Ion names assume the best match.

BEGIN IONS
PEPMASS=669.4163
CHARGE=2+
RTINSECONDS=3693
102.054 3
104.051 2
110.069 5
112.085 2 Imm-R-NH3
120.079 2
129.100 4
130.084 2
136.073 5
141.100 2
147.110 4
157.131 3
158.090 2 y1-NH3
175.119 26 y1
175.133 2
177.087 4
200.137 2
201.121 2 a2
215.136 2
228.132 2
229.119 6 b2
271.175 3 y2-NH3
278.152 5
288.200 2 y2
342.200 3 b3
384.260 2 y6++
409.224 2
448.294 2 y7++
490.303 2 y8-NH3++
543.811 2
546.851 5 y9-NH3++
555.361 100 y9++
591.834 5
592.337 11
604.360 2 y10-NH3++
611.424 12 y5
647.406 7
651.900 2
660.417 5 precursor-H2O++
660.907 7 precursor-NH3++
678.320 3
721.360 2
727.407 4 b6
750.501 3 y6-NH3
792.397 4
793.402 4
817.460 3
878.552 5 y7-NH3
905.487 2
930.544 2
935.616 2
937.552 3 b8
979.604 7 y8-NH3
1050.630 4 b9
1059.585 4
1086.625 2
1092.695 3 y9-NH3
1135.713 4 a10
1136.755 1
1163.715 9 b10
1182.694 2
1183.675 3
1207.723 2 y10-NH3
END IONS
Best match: LDLTQRPILLR - 99%
Backbone bonds with an ion: 8 of 10; Neutral mass: 1336.818 Da

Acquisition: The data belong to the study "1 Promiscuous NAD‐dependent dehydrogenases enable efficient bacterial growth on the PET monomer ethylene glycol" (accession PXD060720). Material from Paracoccus denitrificans SD1 was analysed. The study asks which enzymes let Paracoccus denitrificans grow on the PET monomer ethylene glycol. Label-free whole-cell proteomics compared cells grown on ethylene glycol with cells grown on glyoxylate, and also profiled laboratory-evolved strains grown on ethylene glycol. Proteins were proteolysed with trypsin. The mass spectrometer used was Orbitrap Exploris 480, with HCD as the fragmentation method.